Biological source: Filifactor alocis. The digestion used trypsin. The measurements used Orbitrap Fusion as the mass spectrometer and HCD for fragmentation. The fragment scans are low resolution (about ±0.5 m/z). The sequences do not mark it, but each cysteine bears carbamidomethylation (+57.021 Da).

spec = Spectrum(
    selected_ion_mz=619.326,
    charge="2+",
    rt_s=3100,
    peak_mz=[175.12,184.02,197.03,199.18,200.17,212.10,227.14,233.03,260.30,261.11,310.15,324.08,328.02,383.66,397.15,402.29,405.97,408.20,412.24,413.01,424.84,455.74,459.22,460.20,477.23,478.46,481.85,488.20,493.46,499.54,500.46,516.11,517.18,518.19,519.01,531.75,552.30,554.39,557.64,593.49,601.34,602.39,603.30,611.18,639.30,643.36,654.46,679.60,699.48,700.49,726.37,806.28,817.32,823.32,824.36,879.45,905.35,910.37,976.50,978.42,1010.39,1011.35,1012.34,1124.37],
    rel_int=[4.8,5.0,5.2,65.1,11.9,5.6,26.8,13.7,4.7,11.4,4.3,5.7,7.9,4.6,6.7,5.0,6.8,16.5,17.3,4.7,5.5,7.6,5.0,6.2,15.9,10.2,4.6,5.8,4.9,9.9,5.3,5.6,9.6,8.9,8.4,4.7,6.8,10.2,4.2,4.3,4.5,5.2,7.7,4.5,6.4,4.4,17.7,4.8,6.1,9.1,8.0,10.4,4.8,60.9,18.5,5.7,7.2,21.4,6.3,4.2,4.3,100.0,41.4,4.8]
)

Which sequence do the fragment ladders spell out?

The precursor at m/z 619.326 with charge 2+ has a neutral mass of 1236.637 Da.

With water plus a proton (19.018) as the starting point, the y ladder from the C-terminus reads:
y1 175.12: +156.10 = R
y 639.30: +464.18 = an unassigned stretch
y 726.37: +87.07 = S
y 823.32: +96.95 = P
y 910.37: +87.05 = S
y 1011.35: +100.98 = T
From the final y ion to the full peptide (MH+): 226.29 = tentatively E + P, or L/I + L/I, order unknown

The b ladder begins at 1.007 (a proton) and is read from the N-terminus:
b2 227.14: +226.13 = tentatively E + P, or L/I + L/I, order unknown
b3 328.02: +100.88 = T

That gives <226.13>TSPS<464.18>R; these steps do not settle the rest.

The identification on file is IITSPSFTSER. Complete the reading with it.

Gap 226.13 -> II (226.168)
Gap 464.18 -> FTSE (464.191)
Total: 1236.635 Da calculated, 1236.637 Da from the precursor.

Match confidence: 99%
Peak annotations: 1011.35 (y9), 199.18 (a2), 823.32 (y7), 1012.34 (y9 13C), 227.14 (b2), 910.37 (y8), 824.36 (y7 13C), 412.24 (y7^2+), 806.28 (y7-NH3), 726.37 (y6), 328.02 (b3), 455.74 (y8^2+), 397.15 (b4-H2O), 639.30 (y5), 175.12 (y1), 310.15 (b3-H2O)